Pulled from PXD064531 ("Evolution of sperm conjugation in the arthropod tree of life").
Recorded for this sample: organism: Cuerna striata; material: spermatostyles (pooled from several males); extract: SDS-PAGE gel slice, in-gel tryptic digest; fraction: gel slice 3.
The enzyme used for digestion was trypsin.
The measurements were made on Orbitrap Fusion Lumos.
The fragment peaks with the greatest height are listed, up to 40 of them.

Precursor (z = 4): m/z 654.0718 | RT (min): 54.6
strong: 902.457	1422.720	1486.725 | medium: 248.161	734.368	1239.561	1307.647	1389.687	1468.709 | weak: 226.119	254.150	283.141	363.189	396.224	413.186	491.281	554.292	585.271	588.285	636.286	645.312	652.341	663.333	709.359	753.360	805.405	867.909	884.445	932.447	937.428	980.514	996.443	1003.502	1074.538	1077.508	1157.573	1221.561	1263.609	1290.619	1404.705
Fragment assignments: 226.119: PQ internal | 248.161: y2 | 254.150: b3-H2O | 283.141: GPQ internal | 363.189: y3 | 396.224: LGPQ internal | 413.186: M[Oxidation]PPA internal | 491.281: y4 | 554.292: b6 | 585.271: PPAM[Oxidation]AT internal | 645.312: y6-H2O | 663.333: y6 | 734.368: y7 | 805.405: y8 | 884.445: y9-H2O | 902.457: y9 | 980.514: b11 | 1003.502: y10 | 1074.538: y11 | 1157.573: y12-CH4SO | 1221.561: y12 | 1389.687: y14 | 1422.720: y15-CH4SO | 1468.709: y15-H2O | 1486.725: y15
Ranked matches:
* ASLGPQLGAQGM[Oxidation]PPAM[Oxidation]ATPAAGDKDTK [65%]
* ASIGPQLGAQGM[Oxidation]PPAM[Oxidation]ATPAAGDKDTK [30%]
Neutral mass: 2612.258 Da